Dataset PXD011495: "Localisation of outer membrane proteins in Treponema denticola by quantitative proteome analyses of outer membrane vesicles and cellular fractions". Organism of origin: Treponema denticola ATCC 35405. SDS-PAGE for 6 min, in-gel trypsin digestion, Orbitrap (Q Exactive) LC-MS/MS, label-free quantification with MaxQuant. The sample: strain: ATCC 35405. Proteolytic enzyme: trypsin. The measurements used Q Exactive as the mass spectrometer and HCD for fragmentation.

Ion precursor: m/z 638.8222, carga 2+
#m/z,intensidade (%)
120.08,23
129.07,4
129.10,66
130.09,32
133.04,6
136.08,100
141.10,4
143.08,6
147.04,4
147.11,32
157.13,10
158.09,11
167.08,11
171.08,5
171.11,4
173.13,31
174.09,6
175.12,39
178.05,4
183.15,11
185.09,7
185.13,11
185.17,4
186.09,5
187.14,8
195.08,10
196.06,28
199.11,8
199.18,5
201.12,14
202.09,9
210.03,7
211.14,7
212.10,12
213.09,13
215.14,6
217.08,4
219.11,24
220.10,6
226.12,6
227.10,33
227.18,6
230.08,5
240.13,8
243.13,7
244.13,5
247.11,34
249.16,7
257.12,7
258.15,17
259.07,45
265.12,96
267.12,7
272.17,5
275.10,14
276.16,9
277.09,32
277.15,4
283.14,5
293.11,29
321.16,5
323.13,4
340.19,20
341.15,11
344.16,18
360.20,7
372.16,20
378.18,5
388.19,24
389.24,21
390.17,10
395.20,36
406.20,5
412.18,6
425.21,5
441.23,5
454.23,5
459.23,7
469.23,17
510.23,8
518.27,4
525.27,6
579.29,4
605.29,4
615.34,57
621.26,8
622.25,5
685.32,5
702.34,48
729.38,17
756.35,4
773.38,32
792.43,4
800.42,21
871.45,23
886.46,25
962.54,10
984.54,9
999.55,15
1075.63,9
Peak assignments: y_1 +K 147.11, y_2 +E 276.16, y_3 +L 389.24, y_5 +PE 615.34, y_6 +N 729.38, y_7 +A 800.42, y_8 +A 871.45, y_9 +L 984.54, b_2 +EY 293.11, b_3 +L 406.20, y_1-18 129.10, y_1-17 130.09, y_2-18 258.15, b_2-18 275.10, b_3-18 388.19, b_4-18 459.23, a_2 265.12, int. AAN 257.12, int. ANP 283.14, int. NPE-18 323.13, int. PEL 340.19, int. NPE 341.15, int. ANPE 412.18, int. NPEL 454.23, int. PELE 469.23, imm. Y 136.08
Candidate peptides:
#1 EYLAANPELEK	90%
Chemical formula: C57H89N13O20
Calculated mass: 1275.6347 Da
Mass error: -3.8 ppm
Protein match: Alpha-1,4 glucan phosphorylase (glgP, Q73JK7)
Stretches of unproven order: E1-Y2, P7-E8